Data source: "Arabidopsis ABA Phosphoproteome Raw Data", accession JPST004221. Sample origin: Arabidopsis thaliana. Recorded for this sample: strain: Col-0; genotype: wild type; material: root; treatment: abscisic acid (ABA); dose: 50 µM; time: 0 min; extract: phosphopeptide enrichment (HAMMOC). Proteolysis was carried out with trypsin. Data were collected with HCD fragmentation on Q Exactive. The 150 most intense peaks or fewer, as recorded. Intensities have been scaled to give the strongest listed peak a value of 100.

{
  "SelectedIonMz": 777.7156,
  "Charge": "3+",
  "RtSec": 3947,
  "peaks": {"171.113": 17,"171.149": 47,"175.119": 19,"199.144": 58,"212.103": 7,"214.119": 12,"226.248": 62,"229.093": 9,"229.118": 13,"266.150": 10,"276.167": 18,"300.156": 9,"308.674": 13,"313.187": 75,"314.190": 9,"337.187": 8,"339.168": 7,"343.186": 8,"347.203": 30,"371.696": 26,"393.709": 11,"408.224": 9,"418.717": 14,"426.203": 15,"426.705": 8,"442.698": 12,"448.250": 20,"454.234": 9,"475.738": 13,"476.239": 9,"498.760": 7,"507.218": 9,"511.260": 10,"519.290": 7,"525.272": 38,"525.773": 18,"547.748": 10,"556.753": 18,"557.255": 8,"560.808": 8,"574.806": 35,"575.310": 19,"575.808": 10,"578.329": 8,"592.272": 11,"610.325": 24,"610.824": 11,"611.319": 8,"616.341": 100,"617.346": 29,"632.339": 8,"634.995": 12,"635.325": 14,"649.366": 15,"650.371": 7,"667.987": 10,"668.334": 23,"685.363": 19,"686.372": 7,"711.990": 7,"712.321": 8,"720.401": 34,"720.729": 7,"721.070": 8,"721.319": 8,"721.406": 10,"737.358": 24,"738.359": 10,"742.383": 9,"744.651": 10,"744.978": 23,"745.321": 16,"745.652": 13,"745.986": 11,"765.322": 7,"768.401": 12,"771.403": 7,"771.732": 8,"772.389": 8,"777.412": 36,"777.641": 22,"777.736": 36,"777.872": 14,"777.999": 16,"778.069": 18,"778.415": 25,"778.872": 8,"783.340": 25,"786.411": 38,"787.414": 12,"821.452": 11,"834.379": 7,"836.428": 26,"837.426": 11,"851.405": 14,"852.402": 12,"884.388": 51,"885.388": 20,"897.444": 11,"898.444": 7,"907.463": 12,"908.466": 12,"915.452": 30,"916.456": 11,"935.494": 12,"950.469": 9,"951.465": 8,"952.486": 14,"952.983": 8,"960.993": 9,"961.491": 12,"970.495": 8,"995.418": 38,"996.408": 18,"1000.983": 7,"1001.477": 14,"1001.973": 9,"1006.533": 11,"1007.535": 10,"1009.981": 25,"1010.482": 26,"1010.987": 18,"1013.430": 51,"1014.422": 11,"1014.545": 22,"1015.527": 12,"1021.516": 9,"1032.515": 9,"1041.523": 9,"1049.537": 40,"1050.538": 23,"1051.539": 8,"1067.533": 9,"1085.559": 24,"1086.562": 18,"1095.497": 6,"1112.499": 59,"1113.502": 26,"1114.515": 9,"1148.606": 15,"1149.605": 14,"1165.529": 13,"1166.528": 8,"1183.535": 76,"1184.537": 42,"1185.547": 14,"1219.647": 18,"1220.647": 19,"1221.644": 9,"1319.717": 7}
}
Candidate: VVNPPAAATNNVAVETS[Phospho]PATATR
Chance of being right: 99%
Chemical formula: C95H160N29O37P
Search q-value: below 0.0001
Measured neutral mass: 2330.125 Da
Order not shown by the fragments: P4-A6
Assigned peaks: 171.113: VA internal; 171.149: a2; 175.119: y1; 199.144: b2; 212.103: NP internal; 214.119: VN internal; 229.093: NN internal; 229.118: VE internal; 266.150: PPA internal; 276.167: y2; 300.156: AVE internal; 308.674: y6^2+; 313.187: b3; 314.190: b3 M+1; 337.187: PPAA internal; 343.186: y7-H3PO4^2+; 347.203: y3; 393.709: y8-H3PO4^2+; 408.224: VNPP internal; 442.698: y8^2+; 448.250: y4; 507.218: y9^2+; 519.290: y5; 547.748: y10-H2O^2+; 556.753: y10^2+; 557.255: y10^2+ M+1; 578.329: b6; 592.272: y11^2+; 616.341: y6; 617.346: y6 M+1; 632.339: b7-NH3; 649.366: b7; 650.371: b7 M+1; 685.363: y7-H3PO4; 686.372: y7-H3PO4 M+1; 720.401: b8; 765.322: y7-H2O; 783.340: y7; 786.411: y8-H3PO4; 787.414: y8-H3PO4 M+1; 821.452: b9; 884.388: y8; 885.388: y8 M+1; 915.452: y9-H3PO4; 916.456: y9-H3PO4 M+1; 935.494: b10; 960.993: y20-H3PO4^2+; 961.491: y20-H3PO4^2+ M+1; 995.418: y9-H2O; 996.408: y9-NH3; 1000.983: y20-H2O^2+; 1001.477: y20-NH3^2+; 1001.973: y20-NH3^2+ M+1; 1009.981: y20^2+; 1010.482: y20^2+ M+1; 1010.987: y20^2+ M+2; 1013.430: y9; 1032.515: b11-NH3; 1049.537: b11; 1050.538: b11 M+1; 1051.539: b11 M+2; 1085.559: y11-H3PO4; 1086.562: y11-H3PO4 M+1; 1112.499: y10; 1113.502: y10 M+1; 1114.515: y10 M+2; 1148.606: b12; 1149.605: b12 M+1; 1165.529: y11-H2O; 1166.528: y11-H2O M+1; 1183.535: y11; 1184.537: y11 M+1; 1185.547: y11 M+2; 1219.647: b13; 1220.647: b13 M+1; 1221.644: b13 M+2